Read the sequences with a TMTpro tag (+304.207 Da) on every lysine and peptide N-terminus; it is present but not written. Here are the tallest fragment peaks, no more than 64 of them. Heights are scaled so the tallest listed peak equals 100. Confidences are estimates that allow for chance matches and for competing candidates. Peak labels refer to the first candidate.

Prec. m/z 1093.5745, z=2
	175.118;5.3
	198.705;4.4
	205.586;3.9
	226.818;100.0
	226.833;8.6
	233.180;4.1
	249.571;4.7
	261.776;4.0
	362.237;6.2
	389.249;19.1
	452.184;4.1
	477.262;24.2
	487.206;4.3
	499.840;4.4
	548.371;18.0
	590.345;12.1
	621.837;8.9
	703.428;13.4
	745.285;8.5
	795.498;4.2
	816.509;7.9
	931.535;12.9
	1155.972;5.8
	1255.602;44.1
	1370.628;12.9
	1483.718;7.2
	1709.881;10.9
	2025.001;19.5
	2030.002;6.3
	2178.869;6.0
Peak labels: y11 (1255.602) | b2 (477.262) | y3 (389.249) | b4 (703.428) | y12 (1370.628) | b6 (931.535) | b3 (590.345) | y15 (1709.881) | b5 (816.509) | y13 (1483.718) | b1 (362.237) | y1 (175.118)
ID: GDIIIDGGNTFFQDTIR 99%
PTMs: only the fixed ones; Calculated mass: 2185.1340 Da; Precursor error: +0.2 ppm; Matched intensity: 45%; Bond coverage: 8 of 16; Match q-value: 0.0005; Observed mass: 2185.134 Da; Order taken from the database: G7-D14, T15-I16

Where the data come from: Digestion enzyme: trypsin. The instrument in this experiment was Orbitrap Fusion Lumos.